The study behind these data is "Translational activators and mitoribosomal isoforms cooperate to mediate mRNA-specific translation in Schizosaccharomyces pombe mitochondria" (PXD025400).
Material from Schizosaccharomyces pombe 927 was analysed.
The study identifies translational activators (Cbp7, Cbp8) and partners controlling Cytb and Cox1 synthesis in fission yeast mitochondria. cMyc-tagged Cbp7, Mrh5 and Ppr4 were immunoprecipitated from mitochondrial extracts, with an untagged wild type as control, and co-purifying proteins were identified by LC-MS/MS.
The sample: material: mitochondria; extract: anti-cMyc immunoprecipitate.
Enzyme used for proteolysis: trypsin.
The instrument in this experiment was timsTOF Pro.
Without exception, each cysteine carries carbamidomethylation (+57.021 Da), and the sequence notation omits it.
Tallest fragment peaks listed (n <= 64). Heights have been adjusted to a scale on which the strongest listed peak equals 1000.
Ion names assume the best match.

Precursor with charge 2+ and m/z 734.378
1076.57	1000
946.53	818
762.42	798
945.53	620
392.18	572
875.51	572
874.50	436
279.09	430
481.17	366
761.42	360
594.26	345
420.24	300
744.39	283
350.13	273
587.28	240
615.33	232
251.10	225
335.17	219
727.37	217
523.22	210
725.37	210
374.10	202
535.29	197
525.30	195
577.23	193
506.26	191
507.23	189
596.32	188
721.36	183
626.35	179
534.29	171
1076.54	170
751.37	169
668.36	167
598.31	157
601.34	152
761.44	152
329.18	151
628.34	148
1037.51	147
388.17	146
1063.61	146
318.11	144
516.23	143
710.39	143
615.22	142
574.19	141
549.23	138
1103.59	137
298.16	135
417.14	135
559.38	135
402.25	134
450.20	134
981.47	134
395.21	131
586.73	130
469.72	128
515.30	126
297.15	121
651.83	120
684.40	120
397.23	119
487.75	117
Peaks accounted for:
- y4, 420.24
- y5 +N, 534.29
- y7 +NI, 761.42
- y8 +L, 874.50
- y9 +A, 945.53
- y10 +M, 1076.57
- b2 +DY, 279.09
- b3 +L, 392.18
- b4 +M, 523.22
- b5 +A, 594.26
- y7-17, 744.39
- y12-17^2+, 668.36
- a2, 251.10
- parent-18^2+, 725.37
Suggested sequence: DYLMALNINSVSK - high
Modified residues: none | Calculated monoisotopic mass: 1466.7439 Da | Bond coverage: 7 of 12 | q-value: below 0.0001 | Source protein: Diacylglycerol O-acyltransferase 1 (dga1, O74850) | Protein's organism: Schizosaccharomyces pombe | Precursor neutral mass: 1466.741 Da | Order not fixed by the main ion series: D1-Y2, N7-I8, S10-K13